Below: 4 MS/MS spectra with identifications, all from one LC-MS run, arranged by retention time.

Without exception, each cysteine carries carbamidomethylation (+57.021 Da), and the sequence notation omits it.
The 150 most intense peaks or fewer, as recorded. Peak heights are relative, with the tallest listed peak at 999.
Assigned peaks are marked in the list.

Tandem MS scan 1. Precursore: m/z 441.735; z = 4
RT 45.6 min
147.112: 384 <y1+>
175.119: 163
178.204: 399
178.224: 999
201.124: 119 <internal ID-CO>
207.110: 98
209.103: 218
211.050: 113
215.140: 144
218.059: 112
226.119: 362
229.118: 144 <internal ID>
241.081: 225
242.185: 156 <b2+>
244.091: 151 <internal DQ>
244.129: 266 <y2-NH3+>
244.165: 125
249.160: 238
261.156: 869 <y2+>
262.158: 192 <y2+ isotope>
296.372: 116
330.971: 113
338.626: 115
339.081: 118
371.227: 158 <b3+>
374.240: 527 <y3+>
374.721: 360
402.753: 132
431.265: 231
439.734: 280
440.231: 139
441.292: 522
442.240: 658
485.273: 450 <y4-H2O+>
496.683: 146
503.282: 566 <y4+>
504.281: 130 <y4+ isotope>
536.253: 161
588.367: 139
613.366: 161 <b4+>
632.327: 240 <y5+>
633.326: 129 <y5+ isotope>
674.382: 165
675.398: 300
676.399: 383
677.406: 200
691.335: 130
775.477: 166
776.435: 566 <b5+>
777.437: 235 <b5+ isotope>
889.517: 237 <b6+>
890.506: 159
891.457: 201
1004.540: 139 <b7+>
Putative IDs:
#1 IKEK(+114.04)YIDQEELNK, probability 0.99

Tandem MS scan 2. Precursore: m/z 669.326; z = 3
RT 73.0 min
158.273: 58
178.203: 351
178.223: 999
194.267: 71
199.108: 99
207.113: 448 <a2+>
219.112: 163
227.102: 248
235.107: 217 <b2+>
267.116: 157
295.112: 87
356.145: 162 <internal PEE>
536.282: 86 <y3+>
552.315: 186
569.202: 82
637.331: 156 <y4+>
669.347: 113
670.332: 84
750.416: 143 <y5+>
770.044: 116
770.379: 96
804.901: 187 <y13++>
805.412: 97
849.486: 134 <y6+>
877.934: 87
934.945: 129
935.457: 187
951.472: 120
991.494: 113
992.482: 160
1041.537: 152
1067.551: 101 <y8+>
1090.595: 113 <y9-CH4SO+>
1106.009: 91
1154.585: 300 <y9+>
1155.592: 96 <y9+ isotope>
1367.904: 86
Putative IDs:
#1 SFYPEEVSSMVLTK(+114.04)M(+15.99)K, probability 0.95

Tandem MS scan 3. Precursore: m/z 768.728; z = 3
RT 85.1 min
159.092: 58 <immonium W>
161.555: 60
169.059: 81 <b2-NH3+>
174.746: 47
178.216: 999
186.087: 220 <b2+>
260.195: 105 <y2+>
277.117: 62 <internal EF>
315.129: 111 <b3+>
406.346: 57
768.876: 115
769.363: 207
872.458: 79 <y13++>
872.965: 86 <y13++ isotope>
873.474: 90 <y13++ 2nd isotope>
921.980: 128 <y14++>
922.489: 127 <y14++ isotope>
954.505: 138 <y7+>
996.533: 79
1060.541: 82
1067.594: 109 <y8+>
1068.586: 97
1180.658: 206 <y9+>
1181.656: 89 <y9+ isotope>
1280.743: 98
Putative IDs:
#1 GQEFVWDYVILDEAHK(+114.04)IK, probability 0.90

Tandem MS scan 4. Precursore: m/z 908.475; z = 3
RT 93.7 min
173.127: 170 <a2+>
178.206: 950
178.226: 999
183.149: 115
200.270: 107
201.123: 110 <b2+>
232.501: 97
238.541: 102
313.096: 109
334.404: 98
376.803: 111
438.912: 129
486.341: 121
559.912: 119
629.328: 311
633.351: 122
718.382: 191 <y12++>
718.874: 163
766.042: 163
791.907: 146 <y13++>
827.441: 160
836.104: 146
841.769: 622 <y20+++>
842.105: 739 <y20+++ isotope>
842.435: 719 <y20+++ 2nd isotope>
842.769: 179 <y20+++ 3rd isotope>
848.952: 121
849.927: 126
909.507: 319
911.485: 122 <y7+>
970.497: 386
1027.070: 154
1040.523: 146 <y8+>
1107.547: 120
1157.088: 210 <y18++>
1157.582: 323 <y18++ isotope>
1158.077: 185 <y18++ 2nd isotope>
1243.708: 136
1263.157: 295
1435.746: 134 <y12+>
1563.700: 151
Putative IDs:
#1 SIPICTLK(+114.04)NFPNAIEHTLQWAR, probability 0.90

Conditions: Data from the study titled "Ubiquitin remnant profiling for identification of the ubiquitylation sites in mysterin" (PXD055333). This sample is of Homo sapiens origin. Experimental condition: strain: HEK293T; material: cells; genotype: mysterin ATPase mutant (K2426A/K2775A) overexpression; extract: K-ε-GG ubiquitin remnant peptide enrichment. Protease: trypsin. Data were collected with HCD fragmentation on Orbitrap Fusion Lumos.